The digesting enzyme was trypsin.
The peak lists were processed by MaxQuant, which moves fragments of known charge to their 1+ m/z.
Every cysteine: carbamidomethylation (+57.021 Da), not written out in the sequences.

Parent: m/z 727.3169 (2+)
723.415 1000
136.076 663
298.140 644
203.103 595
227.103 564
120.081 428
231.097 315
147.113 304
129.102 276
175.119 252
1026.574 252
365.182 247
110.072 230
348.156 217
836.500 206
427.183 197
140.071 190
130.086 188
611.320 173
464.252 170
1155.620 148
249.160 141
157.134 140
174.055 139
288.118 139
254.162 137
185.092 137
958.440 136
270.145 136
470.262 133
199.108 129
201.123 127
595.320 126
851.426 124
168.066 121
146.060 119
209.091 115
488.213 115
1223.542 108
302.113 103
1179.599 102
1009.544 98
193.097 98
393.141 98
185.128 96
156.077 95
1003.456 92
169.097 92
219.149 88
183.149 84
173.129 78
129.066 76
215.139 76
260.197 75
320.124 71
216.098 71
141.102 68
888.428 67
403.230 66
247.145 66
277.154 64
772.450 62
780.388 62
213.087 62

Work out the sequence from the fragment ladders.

The precursor is at m/z 727.3169, its charge is 2+, and its neutral mass is 1452.619 Da.

y series (read from the C-terminus; start 19.018, water plus a proton):
y1 147.113: +128.095 = K
y(n) 365.182: +218.069 = a gap that may be A + M(+15.99), or M + S (this step gives no order)
y(n) 464.252: +99.070 = V
y(n) 611.320: +147.068 = F
y(n) 888.428: +277.108 = a gap that may be N + Y (this step gives no order)
y(n) 1003.456: +115.028 = D
y(n) 1223.542: +220.086 = a gap that may be G + Y (this step gives no order)
Subtract the last y ion from the whole peptide (MH+): 230.08 = a gap that may be E + T (this step gives no order)

b series (read from the N-terminus; start 1.007, a proton):
b2 231.097: +230.090 = a gap that may be E + T, or M + V (this step gives no order)
b3 288.118: +57.021 = G

From b 288.118, y 1003.456 and the neutral mass: 163.06 = Y

Putting the steps together: <gap 230.090>GYD<gap 277.108>FV<gap 218.069>K. This is not a full sequence.

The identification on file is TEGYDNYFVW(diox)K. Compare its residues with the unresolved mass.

230.090: TE, 230.090 by calculation
277.108: NY, 277.106 by calculation
218.069: W(diox), 218.069 by calculation
Calculated mass 1452.620 Da; observed 1452.619 Da.

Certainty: 90%
Fragment matches: 120.081 immonium F, 129.102 y1-H2O, 130.086 y1-NH3, 136.076 immonium Y, 147.113 y1, 203.103 a2, 213.087 b2-H2O, 231.097 b2, 288.118 b3, 348.156 y2-NH3, 365.182 y2, 393.141 internal YDN, 464.252 y3, 611.320 y4, 888.428 y6, 1003.456 y7, 1223.542 y9